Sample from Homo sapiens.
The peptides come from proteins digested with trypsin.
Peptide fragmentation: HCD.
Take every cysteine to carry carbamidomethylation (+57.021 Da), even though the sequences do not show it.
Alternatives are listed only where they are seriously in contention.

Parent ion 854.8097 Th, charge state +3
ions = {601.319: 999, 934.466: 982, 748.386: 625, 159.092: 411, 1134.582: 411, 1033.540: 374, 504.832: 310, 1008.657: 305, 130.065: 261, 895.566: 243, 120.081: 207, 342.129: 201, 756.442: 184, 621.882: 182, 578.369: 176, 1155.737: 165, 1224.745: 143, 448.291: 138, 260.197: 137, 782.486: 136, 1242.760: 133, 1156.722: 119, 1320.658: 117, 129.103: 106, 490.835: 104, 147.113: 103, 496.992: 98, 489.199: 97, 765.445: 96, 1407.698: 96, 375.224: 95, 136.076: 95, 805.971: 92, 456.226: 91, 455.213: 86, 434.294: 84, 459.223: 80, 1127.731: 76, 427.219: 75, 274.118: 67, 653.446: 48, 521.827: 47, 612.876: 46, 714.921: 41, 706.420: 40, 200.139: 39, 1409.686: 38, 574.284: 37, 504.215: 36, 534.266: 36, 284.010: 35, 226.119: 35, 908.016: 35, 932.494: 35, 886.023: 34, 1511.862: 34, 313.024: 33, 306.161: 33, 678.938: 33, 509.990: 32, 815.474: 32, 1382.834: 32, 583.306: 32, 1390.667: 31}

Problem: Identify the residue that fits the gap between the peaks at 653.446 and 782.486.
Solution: The two peaks differ by 129.040; this matches glutamate (E), residue mass 129.043.

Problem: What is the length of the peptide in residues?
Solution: 21 amino acid residues.

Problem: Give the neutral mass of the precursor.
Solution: Subtract 1.00728 from the m/z and multiply the result by 3: 2561.407 Da.

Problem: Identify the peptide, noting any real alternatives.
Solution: VKGRVIEILFSWTVWFPEDIK
Match probability: 99%
Next best: none found

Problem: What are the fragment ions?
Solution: imm(F) = 120.081; y(1)-H2O = 129.103; y(1) = 147.113; imm(W) = 159.092; y(2) = 260.197; int SW = 274.118; int PED = 342.129; y(3) = 375.224; b(8)^2+ = 448.291; int PEDI = 455.213; y(7)-NH3^2+ = 459.223; int FPED = 489.199; b(9)^2+ = 504.832; b(10)^2+ = 578.369; y(5)-H2O = 583.306; y(5) = 601.319; b(11)-H2O^2+ = 612.876; b(11)^2+ = 621.882; b(6) = 653.446; b(12)^2+ = 714.921; y(6) = 748.386; b(13)-H2O^2+ = 756.442; b(13)^2+ = 765.445; b(7) = 782.486; b(14)-H2O^2+ = 805.971; b(8) = 895.566; b(15)^2+ = 908.016; y(7) = 934.466; b(9) = 1008.657; y(8) = 1033.540; a(10) = 1127.731; y(9) = 1134.582; b(10) = 1155.737; b(11)-H2O = 1224.745; b(11) = 1242.760; y(10) = 1320.658; y(11)-NH3 = 1390.667; y(11) = 1407.698; b(13)-H2O = 1511.862